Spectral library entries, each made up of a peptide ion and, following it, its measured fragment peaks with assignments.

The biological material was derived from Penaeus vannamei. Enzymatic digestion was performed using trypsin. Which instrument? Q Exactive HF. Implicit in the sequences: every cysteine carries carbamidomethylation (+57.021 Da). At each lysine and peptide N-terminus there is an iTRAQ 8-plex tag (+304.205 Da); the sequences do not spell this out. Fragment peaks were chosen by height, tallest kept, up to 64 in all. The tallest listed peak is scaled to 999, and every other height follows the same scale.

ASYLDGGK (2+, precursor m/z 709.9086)
110.071 486
136.075 171 imm. Y
139.086 115
141.093 247
143.101 286
143.110 116
145.099 406
145.110 145
147.110 269
149.116 161
157.097 91
159.103 150
160.087 110
161.110 128
163.111 242
175.119 155
188.111 73
201.182 999
203.183 384
205.190 168
219.192 785
221.194 317
223.200 141
253.079 232
304.224 72
305.208 370
317.172 81
323.217 165
361.263 67
362.231 71
376.244 627 b1
404.279 96
420.238 74
433.263 112
434.253 132
442.270 81
445.270 67 b2-H2O
451.314 362 y1
463.281 146 b2
466.232 74
508.337 66 y2
523.309 118
537.748 136
565.359 297 y3
598.348 94 a3
605.429 123
607.422 693
609.430 195
626.344 117 b3
680.388 131 y4
691.438 123
692.414 88
716.415 112
739.437 107 b4
766.415 75
793.468 65 y5
854.454 233 b5
1043.557 114 y7
1112.616 74
1113.634 95
1114.599 462
1200.622 128
1274.716 76
1276.706 120
Assignment confidence: almost certain, 99%